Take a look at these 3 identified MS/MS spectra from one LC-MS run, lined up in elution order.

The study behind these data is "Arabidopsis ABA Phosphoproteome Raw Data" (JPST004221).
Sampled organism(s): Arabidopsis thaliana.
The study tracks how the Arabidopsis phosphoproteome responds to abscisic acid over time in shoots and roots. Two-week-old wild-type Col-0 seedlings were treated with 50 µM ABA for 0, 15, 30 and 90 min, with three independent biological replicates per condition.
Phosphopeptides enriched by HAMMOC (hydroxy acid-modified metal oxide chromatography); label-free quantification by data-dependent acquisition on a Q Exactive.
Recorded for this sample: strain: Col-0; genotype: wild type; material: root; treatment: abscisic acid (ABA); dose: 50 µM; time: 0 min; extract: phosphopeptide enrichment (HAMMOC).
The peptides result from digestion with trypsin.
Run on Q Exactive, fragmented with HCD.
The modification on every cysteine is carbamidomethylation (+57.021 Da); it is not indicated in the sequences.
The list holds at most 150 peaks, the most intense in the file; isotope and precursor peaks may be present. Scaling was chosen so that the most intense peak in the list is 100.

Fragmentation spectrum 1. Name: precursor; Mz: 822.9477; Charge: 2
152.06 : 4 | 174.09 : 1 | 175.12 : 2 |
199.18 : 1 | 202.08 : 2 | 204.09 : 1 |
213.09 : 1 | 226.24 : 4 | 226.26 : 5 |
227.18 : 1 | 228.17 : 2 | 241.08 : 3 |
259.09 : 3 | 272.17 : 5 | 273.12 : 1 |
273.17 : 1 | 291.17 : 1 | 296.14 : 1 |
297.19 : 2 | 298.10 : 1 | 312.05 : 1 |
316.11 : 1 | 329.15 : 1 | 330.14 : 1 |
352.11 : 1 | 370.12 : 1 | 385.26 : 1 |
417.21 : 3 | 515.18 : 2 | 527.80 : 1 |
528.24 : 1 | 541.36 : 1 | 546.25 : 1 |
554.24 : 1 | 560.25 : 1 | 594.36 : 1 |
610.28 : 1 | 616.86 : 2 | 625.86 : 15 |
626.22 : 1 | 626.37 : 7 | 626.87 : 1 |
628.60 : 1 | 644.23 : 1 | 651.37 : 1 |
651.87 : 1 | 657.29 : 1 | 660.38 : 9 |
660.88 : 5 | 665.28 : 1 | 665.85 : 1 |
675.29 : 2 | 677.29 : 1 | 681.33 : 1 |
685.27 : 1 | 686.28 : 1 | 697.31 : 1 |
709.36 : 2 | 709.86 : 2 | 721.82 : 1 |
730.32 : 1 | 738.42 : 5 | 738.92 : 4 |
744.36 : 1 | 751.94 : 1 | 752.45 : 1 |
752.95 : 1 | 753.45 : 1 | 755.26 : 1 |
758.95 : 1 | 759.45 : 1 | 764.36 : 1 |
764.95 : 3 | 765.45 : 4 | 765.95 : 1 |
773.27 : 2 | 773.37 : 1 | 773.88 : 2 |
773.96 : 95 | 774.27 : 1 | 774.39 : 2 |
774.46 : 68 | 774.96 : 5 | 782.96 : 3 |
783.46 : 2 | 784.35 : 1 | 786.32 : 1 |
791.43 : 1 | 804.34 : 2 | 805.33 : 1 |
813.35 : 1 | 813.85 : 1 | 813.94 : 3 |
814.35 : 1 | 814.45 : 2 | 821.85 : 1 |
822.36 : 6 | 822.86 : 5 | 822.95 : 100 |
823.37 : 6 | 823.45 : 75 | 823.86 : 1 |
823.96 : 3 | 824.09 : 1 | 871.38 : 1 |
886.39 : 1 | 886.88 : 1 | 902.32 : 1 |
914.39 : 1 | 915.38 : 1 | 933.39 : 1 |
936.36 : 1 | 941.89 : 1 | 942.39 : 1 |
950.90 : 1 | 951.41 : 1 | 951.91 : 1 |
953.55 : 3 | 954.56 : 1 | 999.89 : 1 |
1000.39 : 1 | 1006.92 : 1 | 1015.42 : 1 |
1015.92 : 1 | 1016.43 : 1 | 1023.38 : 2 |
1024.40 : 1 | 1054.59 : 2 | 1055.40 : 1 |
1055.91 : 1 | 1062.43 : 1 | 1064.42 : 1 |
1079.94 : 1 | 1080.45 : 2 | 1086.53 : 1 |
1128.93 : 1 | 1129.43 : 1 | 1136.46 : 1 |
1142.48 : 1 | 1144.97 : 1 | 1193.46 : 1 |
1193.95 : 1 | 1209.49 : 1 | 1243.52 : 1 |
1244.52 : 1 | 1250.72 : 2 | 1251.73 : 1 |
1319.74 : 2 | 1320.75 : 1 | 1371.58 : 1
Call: VKS[Phospho]PVTPVSERPIR
Estimated confidence: 90%
Chemical formula: C69H122N21O23P
Precursor mass error: +2.9 ppm
Bonds covered: 7 of 13
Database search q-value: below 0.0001
Ions assigned: 175.12 [y1] | 228.17 [b2] | 297.19 [b3-H3PO4] | 385.26 [y3] | 527.80 [y9++] | 541.36 [y4] | 594.36 [b6-H3PO4] | 616.86 [y11-H2O++] | 625.86 [y11++] | 626.37 [y11++ isotope] | 626.87 [y11++ 2nd isotope] | 660.38 [y12-H3PO4++] | 660.88 [y12-H3PO4++ isotope] | 709.36 [y12++] | 709.86 [y12++ isotope] | 773.96 [precursor-H3PO4++] | 774.46 [precursor-H3PO4++ isotope] | 774.96 [precursor-H3PO4++ 2nd isotope] | 813.94 [precursor-H2O++] | 814.45 [precursor-H2O++ isotope] | 822.95 [precursor++] | 823.45 [precursor++ isotope] | 823.96 [precursor++ 2nd isotope] | 953.55 [y8] | 954.56 [y8 isotope] | 1054.59 [y9] | 1086.53 [b10-H2O] | 1250.72 [y11] | 1251.73 [y11 isotope] | 1319.74 [y12-H3PO4] | 1320.75 [y12-H3PO4 isotope]

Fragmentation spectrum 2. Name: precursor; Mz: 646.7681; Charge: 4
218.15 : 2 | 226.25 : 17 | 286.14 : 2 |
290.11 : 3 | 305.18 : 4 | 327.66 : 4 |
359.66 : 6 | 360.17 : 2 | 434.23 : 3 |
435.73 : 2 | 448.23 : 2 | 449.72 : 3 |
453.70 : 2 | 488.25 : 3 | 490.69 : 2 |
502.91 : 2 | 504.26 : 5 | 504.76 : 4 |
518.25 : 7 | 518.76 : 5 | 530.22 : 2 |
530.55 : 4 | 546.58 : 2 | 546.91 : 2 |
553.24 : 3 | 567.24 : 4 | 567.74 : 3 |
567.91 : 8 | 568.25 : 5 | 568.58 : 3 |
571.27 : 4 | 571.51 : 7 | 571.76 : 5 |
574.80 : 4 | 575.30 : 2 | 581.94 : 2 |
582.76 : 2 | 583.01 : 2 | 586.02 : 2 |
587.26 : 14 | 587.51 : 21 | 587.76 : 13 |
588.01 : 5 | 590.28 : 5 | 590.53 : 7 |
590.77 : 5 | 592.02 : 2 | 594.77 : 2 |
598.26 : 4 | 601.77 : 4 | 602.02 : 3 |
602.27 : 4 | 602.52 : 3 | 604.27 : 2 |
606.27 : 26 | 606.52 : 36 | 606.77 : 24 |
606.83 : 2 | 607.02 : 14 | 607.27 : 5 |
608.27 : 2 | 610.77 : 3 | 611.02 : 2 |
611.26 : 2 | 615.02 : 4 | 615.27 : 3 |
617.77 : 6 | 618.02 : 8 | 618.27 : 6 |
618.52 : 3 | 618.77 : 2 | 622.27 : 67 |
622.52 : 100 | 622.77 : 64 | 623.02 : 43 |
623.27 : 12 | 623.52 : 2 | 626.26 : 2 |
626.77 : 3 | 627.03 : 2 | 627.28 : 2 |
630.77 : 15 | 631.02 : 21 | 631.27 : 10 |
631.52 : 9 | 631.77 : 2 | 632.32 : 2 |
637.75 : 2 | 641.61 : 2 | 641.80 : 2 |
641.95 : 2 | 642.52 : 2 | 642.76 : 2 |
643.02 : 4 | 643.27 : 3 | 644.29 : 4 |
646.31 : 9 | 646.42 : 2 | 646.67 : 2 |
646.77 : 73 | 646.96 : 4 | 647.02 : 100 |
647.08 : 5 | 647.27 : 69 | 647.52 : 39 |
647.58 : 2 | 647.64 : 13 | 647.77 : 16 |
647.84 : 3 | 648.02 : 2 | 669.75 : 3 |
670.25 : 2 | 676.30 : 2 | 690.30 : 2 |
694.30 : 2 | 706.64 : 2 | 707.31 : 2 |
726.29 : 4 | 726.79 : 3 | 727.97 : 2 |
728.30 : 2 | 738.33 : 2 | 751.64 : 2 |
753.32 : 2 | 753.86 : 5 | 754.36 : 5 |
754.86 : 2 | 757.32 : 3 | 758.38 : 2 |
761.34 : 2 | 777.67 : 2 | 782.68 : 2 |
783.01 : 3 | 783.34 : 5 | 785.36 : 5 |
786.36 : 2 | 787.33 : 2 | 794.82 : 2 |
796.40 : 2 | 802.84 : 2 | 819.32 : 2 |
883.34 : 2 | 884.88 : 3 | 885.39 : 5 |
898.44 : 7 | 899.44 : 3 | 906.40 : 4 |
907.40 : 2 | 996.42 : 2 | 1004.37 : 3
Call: GT[Phospho]PFRDELHINEDM[Oxidation]DM[Oxidation]HESAK
Estimated confidence: 99%
Chemical formula: C103H159N30O42PS2
Precursor mass error: +1.0 ppm
Bonds covered: 11 of 20
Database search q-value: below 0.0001
Ions assigned: 218.15 [y2] | 286.14 [y5++] | 305.18 [y3] | 327.66 [y6-CH4SO++] | 359.66 [y6++] | 360.17 [y6++ isotope] | 434.23 [y4] | 449.72 [b8-H3PO4++] | 490.69 [y8++] | 518.25 [b9-H3PO4++] | 518.76 [b9-H3PO4++ isotope] | 530.22 [y13+++] | 530.55 [y13+++ isotope] | 567.24 [b9++] | 567.74 [b9++ isotope] | 567.91 [y14+++] | 568.25 [y14+++ isotope] | 568.58 [y14+++ 2nd isotope] | 574.80 [b10-H3PO4++] | 575.30 [b10-H3PO4++ isotope] | 587.26 [y19++++] | 587.51 [y19++++ isotope] | 587.76 [y19++++ 2nd isotope] | 588.01 [y19++++ 3rd isotope] | 615.27 [b10-NH3++] | 622.27 [precursor-H3PO4++++] | 622.52 [precursor-H3PO4++++ isotope] | 622.77 [precursor-H3PO4++++ 2nd isotope] | 623.02 [precursor-H3PO4++++ 3rd isotope] | 630.77 [precursor-CH4SO++++] | 631.02 [precursor-CH4SO++++ isotope] | 631.27 [precursor-CH4SO++++ 2nd isotope] | 631.52 [precursor-CH4SO++++ 3rd isotope] | 637.75 [y11-CH4SO++] | 642.52 [precursor-NH3++++] | 642.76 [precursor-NH3++++ isotope] | 643.02 [precursor-NH3++++ 2nd isotope] | 643.27 [precursor-NH3++++ 3rd isotope] | 646.77 [precursor++++] | 647.02 [precursor++++ isotope] | 647.27 [precursor++++ 2nd isotope] | 647.52 [precursor++++ 3rd isotope] | 669.75 [y11++] | 670.25 [y11++ isotope] | 694.30 [y12-CH4SO++] | 726.29 [y12++] | 726.79 [y12++ isotope] | 753.86 [b13-H3PO4++] | 754.36 [b13-H3PO4++ isotope] | 754.86 [b13-H3PO4++ 2nd isotope] | 758.38 [PFRDEL internal] | 782.68 [y19+++] | 783.01 [y19+++ isotope] | 783.34 [y19+++ 2nd isotope] | 785.36 [b7-H3PO4] | 786.36 [b7-H3PO4 isotope] | 794.82 [y13++] | 802.84 [b13++] | 883.34 [b7] | 884.88 [b15-H3PO4++] | 885.39 [b15-H3PO4++ isotope] | 898.44 [b8-H3PO4] | 899.44 [b8-H3PO4 isotope] | 996.42 [b8]

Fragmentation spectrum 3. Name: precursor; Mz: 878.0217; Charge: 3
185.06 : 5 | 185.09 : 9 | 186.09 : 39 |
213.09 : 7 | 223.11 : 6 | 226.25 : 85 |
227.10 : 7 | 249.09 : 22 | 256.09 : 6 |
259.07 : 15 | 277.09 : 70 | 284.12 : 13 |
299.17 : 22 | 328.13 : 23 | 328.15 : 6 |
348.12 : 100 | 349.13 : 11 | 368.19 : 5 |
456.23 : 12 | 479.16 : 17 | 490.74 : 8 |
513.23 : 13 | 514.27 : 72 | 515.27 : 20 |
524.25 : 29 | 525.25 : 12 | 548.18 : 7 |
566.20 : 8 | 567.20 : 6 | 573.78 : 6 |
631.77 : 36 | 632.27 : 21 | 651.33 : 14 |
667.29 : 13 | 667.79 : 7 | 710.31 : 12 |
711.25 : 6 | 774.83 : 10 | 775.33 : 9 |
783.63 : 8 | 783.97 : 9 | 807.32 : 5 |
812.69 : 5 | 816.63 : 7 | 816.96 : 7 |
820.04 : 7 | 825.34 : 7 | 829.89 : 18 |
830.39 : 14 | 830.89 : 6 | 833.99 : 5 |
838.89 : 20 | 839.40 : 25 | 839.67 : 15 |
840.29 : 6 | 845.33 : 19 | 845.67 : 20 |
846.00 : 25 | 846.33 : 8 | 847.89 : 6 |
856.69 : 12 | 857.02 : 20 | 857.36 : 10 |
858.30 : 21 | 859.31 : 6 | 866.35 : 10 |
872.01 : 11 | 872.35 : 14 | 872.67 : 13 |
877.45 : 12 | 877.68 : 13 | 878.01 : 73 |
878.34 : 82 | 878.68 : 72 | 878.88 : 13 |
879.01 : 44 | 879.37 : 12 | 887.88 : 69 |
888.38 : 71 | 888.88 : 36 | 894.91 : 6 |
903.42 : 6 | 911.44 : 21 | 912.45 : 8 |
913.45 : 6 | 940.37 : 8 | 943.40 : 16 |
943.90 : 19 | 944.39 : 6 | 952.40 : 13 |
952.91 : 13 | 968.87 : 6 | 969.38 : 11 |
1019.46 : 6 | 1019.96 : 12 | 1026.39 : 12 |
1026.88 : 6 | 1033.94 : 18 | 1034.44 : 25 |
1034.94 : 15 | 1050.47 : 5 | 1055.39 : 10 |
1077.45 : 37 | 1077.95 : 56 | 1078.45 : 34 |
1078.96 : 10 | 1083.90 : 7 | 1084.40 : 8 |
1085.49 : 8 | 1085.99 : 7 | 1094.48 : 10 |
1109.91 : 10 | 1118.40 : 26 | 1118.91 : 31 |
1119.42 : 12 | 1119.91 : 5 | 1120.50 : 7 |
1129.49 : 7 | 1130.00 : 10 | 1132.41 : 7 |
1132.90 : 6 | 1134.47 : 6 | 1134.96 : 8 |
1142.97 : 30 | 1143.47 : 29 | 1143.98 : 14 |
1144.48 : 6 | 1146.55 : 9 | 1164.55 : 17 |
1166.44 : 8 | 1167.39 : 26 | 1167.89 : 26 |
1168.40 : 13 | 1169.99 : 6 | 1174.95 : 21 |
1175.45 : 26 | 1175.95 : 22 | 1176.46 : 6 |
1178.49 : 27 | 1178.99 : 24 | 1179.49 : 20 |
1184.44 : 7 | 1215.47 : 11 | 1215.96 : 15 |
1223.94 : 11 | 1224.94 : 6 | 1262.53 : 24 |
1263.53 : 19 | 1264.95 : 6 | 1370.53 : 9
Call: M[Oxidation]EAMSYEPETNAPSS[Phospho]PYHPAGNR
Estimated confidence: 95%
Chemical formula: C107H159N30O42PS2
Precursor mass error: +1.0 ppm
Bonds covered: 12 of 22
Ions assigned: 185.09 [PS internal] | 186.09 [NA internal] | 213.09 [b2-CH4SO] | 227.10 [EP internal] | 249.09 [a2] | 259.07 [b2-H2O] | 277.09 [b2] | 284.12 [b3-CH4SO] | 348.12 [b3] | 349.13 [b3 isotope] | 456.23 [y8++] | 479.16 [b4] | 490.74 [y9-H3PO4++] | 513.23 [PETNA internal] | 514.27 [y5] | 515.27 [y5 isotope] | 548.18 [b5-H2O] | 566.20 [b5] | 567.20 [b5 isotope] | 631.77 [y11++] | 632.27 [y11++ isotope] | 651.33 [y6] | 667.29 [y12++] | 667.79 [y12++ isotope] | 711.25 [b6-H2O] | 774.83 [y14++] | 775.33 [y14++ isotope] | 838.89 [y16-H3PO4++] | 840.29 [b7-H2O] | 856.69 [precursor-CH4SO+++] | 857.02 [precursor-CH4SO+++ isotope] | 857.36 [precursor-CH4SO+++ 2nd isotope] | 858.30 [b7] | 859.31 [b7 isotope] | 872.01 [precursor-H2O+++] | 872.35 [precursor-H2O+++ isotope] | 872.67 [precursor-H2O+++ 2nd isotope] | 887.88 [y16++] | 888.38 [y16++ isotope] | 888.88 [y16++ 2nd isotope] | 903.42 [y17-H3PO4++] | 911.44 [y8] | 912.45 [y8 isotope] | 913.45 [y8 2nd isotope] | 943.40 [y17-H2O++] | 943.90 [y17-H2O++ isotope] | 952.40 [y17++] | 952.91 [y17++ isotope] | 1033.94 [y18++] | 1034.44 [y18++ isotope] | 1034.94 [y18++ 2nd isotope] | 1077.45 [y19++] | 1077.95 [y19++ isotope] | 1078.45 [y19++ 2nd isotope] | 1129.49 [y21-H3PO4++] | 1130.00 [y21-H3PO4++ isotope] | 1142.97 [y20++] | 1143.47 [y20++ isotope] | 1143.98 [y20++ 2nd isotope] | 1144.48 [y20++ 3rd isotope] | 1164.55 [y11-H3PO4] | 1178.49 [y21++] | 1178.99 [y21++ isotope] | 1179.49 [y21++ 2nd isotope] | 1262.53 [y11] | 1263.53 [y11 isotope] | 1370.53 [b12]